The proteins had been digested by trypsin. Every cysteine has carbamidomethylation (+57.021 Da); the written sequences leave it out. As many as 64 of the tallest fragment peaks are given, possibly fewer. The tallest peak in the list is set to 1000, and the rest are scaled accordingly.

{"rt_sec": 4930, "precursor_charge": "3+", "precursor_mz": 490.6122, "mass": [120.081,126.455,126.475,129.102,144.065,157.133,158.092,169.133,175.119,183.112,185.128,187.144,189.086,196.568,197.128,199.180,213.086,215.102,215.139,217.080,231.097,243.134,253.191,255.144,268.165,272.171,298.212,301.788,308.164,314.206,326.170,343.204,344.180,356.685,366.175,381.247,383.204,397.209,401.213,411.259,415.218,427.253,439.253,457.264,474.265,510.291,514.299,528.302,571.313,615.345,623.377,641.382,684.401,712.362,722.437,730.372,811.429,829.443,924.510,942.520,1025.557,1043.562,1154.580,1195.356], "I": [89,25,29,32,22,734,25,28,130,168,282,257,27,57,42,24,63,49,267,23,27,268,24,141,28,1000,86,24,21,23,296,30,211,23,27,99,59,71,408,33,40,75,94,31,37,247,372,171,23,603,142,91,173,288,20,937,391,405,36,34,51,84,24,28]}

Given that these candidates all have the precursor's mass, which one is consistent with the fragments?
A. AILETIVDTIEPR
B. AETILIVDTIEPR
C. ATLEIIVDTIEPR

Chosen: A (AILETIVDTIEPR).

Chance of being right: 99%
Explained peaks:
  175.119 y1
  272.171 y2
  401.213 y3
  514.299 y4
  615.345 y5
  730.372 y6
  829.443 y7
  415.218 y7++
  942.520 y8
  1043.562 y9
  185.128 b2
  298.212 b3
  427.253 b4
  528.302 b5
  641.382 b6
  158.092 y1-NH3
  255.144 y2-NH3
  383.204 y3-H2O
  712.362 y6-H2O
  356.685 y6-H2O++
  811.429 y7-H2O
  924.510 y8-H2O
  1025.557 y9-H2O
  510.291 b5-H2O
  623.377 b6-H2O
  722.437 b7-H2O
  157.133 a2
  187.144 internal TI-CO
  189.086 internal DT-CO
  197.128 internal TI-H2O
  213.086 internal ET-H2O
  215.102 internal VD
  215.139 internal TI
  217.080 internal DT
  231.097 internal ET
  243.134 internal LE
  314.206 internal TIV
  326.170 internal LET-H2O
  344.180 internal LET
  457.264 internal ILET